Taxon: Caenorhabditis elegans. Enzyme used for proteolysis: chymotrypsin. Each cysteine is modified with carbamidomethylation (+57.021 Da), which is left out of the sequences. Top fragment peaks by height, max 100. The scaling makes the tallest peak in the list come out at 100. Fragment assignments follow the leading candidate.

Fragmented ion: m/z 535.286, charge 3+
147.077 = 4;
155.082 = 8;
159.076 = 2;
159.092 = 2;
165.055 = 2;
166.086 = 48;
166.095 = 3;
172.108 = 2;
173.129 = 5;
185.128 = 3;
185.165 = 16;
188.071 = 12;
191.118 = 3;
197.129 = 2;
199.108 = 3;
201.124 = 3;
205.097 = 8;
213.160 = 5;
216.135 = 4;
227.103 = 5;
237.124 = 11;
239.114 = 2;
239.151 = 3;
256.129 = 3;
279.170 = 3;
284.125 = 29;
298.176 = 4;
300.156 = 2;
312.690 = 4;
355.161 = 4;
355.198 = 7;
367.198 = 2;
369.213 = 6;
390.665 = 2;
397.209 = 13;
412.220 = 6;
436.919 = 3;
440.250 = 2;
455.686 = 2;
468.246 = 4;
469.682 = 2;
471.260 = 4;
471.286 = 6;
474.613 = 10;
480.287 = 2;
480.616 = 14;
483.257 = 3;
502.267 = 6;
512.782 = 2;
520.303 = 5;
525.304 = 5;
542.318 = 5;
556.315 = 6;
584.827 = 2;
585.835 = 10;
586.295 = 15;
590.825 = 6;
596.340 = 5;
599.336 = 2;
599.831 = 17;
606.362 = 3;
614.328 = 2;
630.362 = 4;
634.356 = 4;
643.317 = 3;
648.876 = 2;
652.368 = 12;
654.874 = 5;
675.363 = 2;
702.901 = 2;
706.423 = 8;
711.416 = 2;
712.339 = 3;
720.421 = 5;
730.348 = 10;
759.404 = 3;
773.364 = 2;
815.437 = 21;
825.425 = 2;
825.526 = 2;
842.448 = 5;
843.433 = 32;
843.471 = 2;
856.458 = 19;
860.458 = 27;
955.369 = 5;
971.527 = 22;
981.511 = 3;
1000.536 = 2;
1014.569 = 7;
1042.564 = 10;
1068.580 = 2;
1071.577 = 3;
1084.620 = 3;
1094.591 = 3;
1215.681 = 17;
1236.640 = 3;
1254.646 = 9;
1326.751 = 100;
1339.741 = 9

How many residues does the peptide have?
Peptide length = 15 residues.

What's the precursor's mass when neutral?
(m/z − 1.00728) × 3 = 1602.836 Da.

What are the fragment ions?
166.086 [y1], 237.124 [y2], 201.124 [b2], 586.295 [b5], 643.317 [b6], 730.348 [b7], 843.433 [b8], 971.527 [b9], 1068.580 [b10], 1254.646 [b12], 712.339 [b7-H2O], 825.425 [b8-H2O], 1236.640 [b12-H2O], 675.363 [b13-H2O^2], 173.129 [a2], 815.437 [a8], 284.125 [int. PGE], 300.156 [int. GEI], 397.209 [int. PGEI], 412.220 [int. KPGE], 468.246 [int. PGEIA]

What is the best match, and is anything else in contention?
SIRNDGSIKPGEIAF (0.99)

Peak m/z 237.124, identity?
m/z 237.124 is identified as y2, representing the last 2 residues (AF), charge 1+.

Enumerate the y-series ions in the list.
y1 and y2.

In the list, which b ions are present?
b2, b5, b6, b7, b8, b9, b10 and b12.

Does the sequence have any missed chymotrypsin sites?
No, none.